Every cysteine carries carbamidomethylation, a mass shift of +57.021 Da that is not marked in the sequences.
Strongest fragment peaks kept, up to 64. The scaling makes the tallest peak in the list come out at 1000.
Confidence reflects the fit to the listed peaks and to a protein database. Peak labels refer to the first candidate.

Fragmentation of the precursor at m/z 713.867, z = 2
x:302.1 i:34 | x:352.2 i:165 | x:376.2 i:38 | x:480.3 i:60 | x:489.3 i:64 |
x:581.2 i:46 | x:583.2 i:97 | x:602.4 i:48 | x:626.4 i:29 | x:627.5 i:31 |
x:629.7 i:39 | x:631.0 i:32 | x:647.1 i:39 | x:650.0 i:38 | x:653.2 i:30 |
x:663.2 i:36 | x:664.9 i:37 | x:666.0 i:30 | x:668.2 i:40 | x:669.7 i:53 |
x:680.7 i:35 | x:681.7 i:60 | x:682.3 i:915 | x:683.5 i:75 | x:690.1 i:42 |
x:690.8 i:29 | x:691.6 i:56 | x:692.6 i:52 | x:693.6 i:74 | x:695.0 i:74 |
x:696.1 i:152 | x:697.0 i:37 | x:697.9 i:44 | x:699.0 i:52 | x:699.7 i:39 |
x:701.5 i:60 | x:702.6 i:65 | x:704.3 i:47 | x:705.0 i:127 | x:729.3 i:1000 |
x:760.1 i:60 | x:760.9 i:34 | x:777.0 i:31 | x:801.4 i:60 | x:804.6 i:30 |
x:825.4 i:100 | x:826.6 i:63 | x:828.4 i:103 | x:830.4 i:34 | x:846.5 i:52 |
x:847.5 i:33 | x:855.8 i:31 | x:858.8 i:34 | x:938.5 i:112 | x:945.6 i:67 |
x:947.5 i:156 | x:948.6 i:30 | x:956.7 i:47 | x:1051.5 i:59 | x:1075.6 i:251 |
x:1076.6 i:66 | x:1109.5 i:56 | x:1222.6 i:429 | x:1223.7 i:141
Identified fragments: {"y(2) +FW": 352.2, "y(3) +K": 480.3, "y(6) +N(+0.98)ET": 825.4, "y(7) +L": 938.5, "y(8) +I": 1051.5, "y(9) 2+ +I": 583.2, "b(3) +DFI": 376.2, "b(4) +I": 489.3, "b(5) +L": 602.4, "b(7) +N(+0.98)E": 846.5, "b(8) +T": 947.5, "b(9) +K": 1075.6, "b(10) +F": 1222.6, "b(7)-H2O": 828.4, "precursor-H2O 2+": 705.0, "y(6) isotope": 826.6, "b(7) isotope": 847.5, "b(8) isotope": 948.6, "b(9) isotope": 1076.6, "b(10) isotope": 1223.7}
ID: DFIILN(+0.98)ETKFW (confident)
Molecular formula: C70H99N13O19; Calculated mass: 1425.7180 Da; From protein: Dipeptidyl peptidase 4 (DPP4, P27487); Species: Homo sapiens; Neutral mass: 1425.719 Da

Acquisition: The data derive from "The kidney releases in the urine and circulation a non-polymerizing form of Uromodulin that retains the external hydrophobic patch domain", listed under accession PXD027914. The sample comes from Homo sapiens. Enzyme used for proteolysis: chymotrypsin. Peptides were fragmented with CID. Fragment tolerance: 0.5 m/z.